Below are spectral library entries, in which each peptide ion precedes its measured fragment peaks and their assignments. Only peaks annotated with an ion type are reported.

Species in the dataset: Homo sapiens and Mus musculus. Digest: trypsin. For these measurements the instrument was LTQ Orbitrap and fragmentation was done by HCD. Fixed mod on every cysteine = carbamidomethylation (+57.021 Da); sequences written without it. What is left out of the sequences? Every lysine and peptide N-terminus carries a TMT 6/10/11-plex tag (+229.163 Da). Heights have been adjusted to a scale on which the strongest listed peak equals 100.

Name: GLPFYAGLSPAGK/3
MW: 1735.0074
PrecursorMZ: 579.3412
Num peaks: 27
120.081 49 imm. F
136.076 63 imm. Y
141.102 16 internal-PA-CO
157.097 8 internal-SP-CO
169.097 27 internal-PA
183.149 9 internal-LP-CO
185.092 8 internal-SP
201.123 8 internal-LS
211.144 10 internal-LP
226.118 25 internal-PAG
230.170 76 intact tag
235.107 10 internal-YA
287.191 10 b(1)
301.197 24 y(4) 2+
372.281 12 a(2)
376.276 41 y(1)
400.276 49 b(2)
433.297 62 y(2)
504.334 55 y(3)
601.387 96 y(4)
616.402 13 a(4)
644.397 100 b(4)
688.418 29 y(5)
779.465 15 a(5)
807.459 42 b(5)
878.497 24 b(6)
935.518 64 b(7)
Certainty: confident

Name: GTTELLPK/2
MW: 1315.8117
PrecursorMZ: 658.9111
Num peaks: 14
230.169 100 intact tag
287.191 6 b(1)
360.244 6 a(2)
376.275 54 y(1)
388.239 7 b(2)
473.328 59 y(2)
489.286 5 b(3)
586.411 6 y(3)
590.333 9 a(4)
618.328 40 b(4)
703.418 10 a(5)
731.413 30 b(5)
816.501 4 a(6)
844.496 15 b(6)
Certainty: confident

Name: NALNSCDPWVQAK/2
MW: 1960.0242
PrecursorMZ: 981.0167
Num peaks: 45
159.091 8 imm. W
228.133 3 internal-LN
230.170 100 intact tag
256.144 16 internal-PW-CO
276.064 4 internal-CD
284.138 29 internal-PW
299.170 4 internal-ALN
316.218 19 a(1)
344.212 71 b(1)
363.096 4 internal-SCD
376.275 45 y(1)
383.207 12 internal-PWV
387.255 42 a(2)
399.165 5 internal-DPW
415.250 82 b(2)
447.312 38 y(2)
477.139 6 internal-NSCD
500.339 15 a(3)
511.266 5 internal-PWVQ
528.333 42 b(3)
557.359 5 y(3)-H2O
558.344 14 y(3)-NH3
575.370 41 y(3)
582.300 3 internal-PWVQA
614.381 6 a(4)
625.349 3 b(4)-NH3
642.376 39 b(4)
674.438 29 y(4)
701.412 9 a(5)
711.397 4 b(5)-H2O
729.407 13 b(5)
860.517 10 y(5)
861.443 14 a(6)
871.427 3 b(6)-H2O
889.437 12 b(6)
940.541 3 y(6)-NH3
957.569 59 y(6)
986.455 5 b(7)-H2O
987.438 23 b(7)-NH3
1004.464 96 b(7)
1072.596 4 y(7)
1101.515 4 b(8)
1259.600 13 a(9)
1287.596 8 b(9)
1386.666 3 b(10)
Certainty: confident